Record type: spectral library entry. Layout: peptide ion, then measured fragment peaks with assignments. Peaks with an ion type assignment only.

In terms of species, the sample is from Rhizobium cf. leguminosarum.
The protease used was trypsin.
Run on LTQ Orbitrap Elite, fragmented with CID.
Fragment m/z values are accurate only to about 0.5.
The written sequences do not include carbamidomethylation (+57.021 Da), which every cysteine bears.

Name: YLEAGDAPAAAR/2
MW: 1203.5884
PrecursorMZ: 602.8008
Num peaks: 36
174.92 3 y1
246.00 5 y2
248.99 50 a2
277.00 42 b2
317.09 4 y3
406.14 24 b3
407.18 5 b3+i
449.11 4 a4
464.59 16 y10^2
477.18 41 b4
478.05 7 b4+i
485.20 68 y5
486.27 15 y5+i
506.26 3 a5
521.19 6 y11^2
534.19 11 b5
556.22 36 y6
557.19 7 y6+i
593.75 21 p-H2O^2
631.17 7 b6-H2O
649.22 18 b6
650.18 6 b6+i
671.34 32 y7
672.35 7 y7+i
702.28 7 b7-H2O
720.33 22 b7
721.14 4 b7+i
728.34 100 y8
729.35 25 y8+i
799.37 84 y9
800.35 24 y9+i
910.37 7 y10-H2O
928.40 86 y10
929.44 28 y10+i
959.47 5 b10
1030.49 5 b11
Posterior probability: 99%